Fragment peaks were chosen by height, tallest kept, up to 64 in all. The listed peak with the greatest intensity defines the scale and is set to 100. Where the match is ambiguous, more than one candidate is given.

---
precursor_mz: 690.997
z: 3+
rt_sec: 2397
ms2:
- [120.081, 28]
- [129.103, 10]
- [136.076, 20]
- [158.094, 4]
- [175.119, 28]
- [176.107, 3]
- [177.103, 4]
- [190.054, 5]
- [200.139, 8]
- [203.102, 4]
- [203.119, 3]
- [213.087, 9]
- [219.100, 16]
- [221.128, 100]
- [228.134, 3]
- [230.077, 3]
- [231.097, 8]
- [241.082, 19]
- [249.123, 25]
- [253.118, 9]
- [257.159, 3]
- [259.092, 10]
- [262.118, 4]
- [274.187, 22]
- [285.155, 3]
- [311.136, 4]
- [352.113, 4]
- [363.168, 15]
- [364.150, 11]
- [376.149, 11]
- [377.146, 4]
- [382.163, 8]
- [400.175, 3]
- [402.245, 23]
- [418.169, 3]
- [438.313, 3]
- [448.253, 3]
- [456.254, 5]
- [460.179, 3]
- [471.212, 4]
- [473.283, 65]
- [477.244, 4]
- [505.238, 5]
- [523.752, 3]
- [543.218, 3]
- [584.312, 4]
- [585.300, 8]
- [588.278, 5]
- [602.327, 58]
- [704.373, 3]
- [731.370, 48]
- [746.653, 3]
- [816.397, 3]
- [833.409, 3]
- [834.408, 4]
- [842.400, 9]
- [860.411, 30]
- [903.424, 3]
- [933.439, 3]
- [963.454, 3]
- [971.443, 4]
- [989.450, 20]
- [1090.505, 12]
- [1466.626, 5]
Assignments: 175.119: y(1) +R, 274.187: y(2) +V, 402.245: y(3) +Q, 473.283: y(4) +A, 602.327: y(5) +E, 731.370: y(6) +E, 860.411: y(7) +E, 989.450: y(8) +E, 1090.505: y(9) +T, 1466.626: y(12) +NDF, 249.123: b(2) +TF, 363.168: b(3) +N, 833.409: b(7), 158.094: y(1)-NH3, 257.159: y(2)-NH3, 456.254: y(4)-NH3, 584.312: y(5)-H2O, 585.300: y(5)-NH3, 842.400: y(7)-H2O, 971.443: y(8)-H2O, 816.397: b(7)-NH3, 963.454: b(8)-NH3, 221.128: a(2), 200.139: int. NI-CO, 203.102: int. TE-CO, 213.087: int. TE-H2O, 228.134: int. NI, 230.077: int. ND, 231.097: int. TE, 241.082: int. EE-H2O, 259.092: int. EE, 262.118: int. FN, 364.150: int. DFT, 377.146: int. NDF, 505.238: int. KNDF, 120.081: immonium F, 834.408: b(7) isotope
Best candidate: TFNIKNDFTEEEEAQVR via the M+1 peak
Confidence: probable
Monoisotopic mass: 2068.9702 Da | Intensity explained: 81% | From protein: S-phase kinase-associated protein 1 (SKP1, P63208) | Protein's organism: Homo sapiens | Observed mass: 2069.969 Da (M+1 peak) | Residues whose order the peaks leave open: T1-F2, I4-K5, N6-D7

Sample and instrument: The sample was obtained from Homo sapiens. Proteolysis was carried out with trypsin. Fragmentation used: HCD.